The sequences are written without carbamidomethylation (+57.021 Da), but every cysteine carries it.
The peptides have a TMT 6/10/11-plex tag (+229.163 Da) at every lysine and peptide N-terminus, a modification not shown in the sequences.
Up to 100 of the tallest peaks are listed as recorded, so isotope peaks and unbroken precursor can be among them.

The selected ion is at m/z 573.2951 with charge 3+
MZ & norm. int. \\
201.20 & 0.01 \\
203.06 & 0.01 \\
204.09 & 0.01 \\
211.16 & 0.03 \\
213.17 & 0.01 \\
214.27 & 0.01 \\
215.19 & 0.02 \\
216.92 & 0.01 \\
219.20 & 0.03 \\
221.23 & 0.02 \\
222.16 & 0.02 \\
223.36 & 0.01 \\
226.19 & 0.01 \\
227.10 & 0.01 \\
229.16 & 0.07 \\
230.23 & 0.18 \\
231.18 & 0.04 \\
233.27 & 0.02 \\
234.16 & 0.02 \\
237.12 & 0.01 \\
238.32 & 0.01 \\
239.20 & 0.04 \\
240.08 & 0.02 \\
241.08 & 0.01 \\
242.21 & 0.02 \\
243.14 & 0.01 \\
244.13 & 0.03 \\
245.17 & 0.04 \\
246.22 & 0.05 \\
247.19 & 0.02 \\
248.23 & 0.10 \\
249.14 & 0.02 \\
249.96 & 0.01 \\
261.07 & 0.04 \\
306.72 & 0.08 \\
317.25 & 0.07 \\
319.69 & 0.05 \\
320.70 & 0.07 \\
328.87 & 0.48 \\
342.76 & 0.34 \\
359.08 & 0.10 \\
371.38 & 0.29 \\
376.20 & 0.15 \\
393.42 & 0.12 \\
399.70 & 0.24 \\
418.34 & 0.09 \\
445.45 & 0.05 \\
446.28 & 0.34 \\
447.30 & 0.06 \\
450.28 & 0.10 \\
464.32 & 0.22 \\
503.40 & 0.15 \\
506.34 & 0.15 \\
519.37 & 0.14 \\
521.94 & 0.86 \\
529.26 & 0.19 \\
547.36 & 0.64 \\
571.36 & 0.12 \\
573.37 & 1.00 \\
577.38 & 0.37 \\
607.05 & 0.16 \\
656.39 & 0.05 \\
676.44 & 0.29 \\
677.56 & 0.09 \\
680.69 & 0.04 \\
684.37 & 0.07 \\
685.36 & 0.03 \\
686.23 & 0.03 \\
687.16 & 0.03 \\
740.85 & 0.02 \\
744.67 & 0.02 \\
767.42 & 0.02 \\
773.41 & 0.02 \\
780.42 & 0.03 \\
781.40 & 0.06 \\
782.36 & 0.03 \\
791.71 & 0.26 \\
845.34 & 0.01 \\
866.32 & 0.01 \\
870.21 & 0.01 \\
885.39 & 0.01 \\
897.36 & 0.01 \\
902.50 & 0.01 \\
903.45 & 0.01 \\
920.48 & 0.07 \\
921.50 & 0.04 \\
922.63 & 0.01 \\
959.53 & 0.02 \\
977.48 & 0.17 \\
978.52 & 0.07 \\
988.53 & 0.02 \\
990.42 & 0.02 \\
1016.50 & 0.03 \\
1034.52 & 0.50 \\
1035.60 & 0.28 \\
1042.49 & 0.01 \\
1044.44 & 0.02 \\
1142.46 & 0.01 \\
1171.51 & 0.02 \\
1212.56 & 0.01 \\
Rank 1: SETHGGEDVAIFAR - confident
Calculated monoisotopic mass: 1716.8634 Da | Matched intensity: 63% | Precursor neutral mass: 1716.863 Da | Order not shown by the fragments: A13-R14
Interpreted peaks: 521.94 -> b8^2; 547.36 -> b3; 1034.52 -> y10; 577.38 -> y5; 446.28 -> b2; 342.76 -> b4^2; 676.44 -> y6; 371.38 -> b5^2; 1035.60 -> y10 M+1; 399.70 -> b6^2; 464.32 -> b7^2; 529.26 -> b3-H2O; 977.48 -> y9; 607.05 -> b10^2; 506.34 -> y4; 376.20 -> y3-NH3; 519.37 -> a3; 393.42 -> y3; 418.34 -> a2; 677.56 -> y6 M+1; 920.48 -> y8; 229.16 -> y2-NH3; 317.25 -> b1; 978.52 -> y9 M+1; 684.37 -> b4; 447.30 -> b2 M+1; 656.39 -> a4; 246.22 -> y2; 921.50 -> y8 M+1; 685.36 -> b4 M+1; 1016.50 -> y10-H2O; 780.42 -> b6-H2O; 1171.51 -> y11; 773.41 -> y7-H2O; 1042.49 -> b8; 1212.56 -> b10

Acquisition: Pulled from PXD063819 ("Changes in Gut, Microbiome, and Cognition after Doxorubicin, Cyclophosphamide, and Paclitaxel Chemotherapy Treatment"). The sample comes from Mus musculus. Proteins were cut into peptides with trypsin. Spectra from Orbitrap Eclipse. Fragment m/z values are accurate only to about 0.5.